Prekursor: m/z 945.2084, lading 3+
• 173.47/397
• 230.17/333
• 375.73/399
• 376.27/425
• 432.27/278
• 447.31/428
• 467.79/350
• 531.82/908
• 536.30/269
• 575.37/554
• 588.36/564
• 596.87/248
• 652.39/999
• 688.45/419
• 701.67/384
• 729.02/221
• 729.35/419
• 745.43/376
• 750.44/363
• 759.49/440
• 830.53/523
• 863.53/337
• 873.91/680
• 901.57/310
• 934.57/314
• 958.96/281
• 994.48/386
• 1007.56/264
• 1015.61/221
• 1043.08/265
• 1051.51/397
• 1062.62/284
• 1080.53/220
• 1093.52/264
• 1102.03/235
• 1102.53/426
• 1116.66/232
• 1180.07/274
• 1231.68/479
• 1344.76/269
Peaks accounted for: y1 +K[TMT6plex] at 376.27, y2 +A at 447.31, y3 +Q at 575.37, y4 +L at 688.45, y5 +A at 759.49, y6 +A at 830.53, y7 +A at 901.57, y8 +N at 1015.61, y9 +T at 1116.66, y10 +D at 1231.68, y11 +I at 1344.76, b5 at 750.44, b5 2+ at 375.73, b6 +L at 863.53, b6 2+ at 432.27, b7 +A at 934.57, b7 2+ at 467.79, b8 +Q at 1062.62, b8 2+ at 531.82, b9 2+ +L at 588.36, b10 2+ +Q at 652.39, b11 2+ +W at 745.43, cleaved tag at 230.17
Possible identities:
1) [TMT6plex]-VLNGHLAQLQWIDTNAAALQAK[TMT6plex] (99%)
Calculated mass: 2832.6016 Da; Explained intensity: 64%; Cleavages seen: 17 of 21; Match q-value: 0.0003; Protein match: Nucleoporin NSP1 (NSP1, G0SBQ3); Position in protein: 622-643; Precursor neutral mass: 2832.603 Da

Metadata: In terms of species, the sample is from Thermochaetoides thermophila. Sample details: strain: CGMCC 3.17990; material: mycelium; medium: CCM medium; time: 3 days growth; temperature: 30, 50 and 55 °C mixed in one TMT set; fraction: 4. For digestion, trypsin was used. Spectra were recorded on Q Exactive Plus using HCD fragmentation.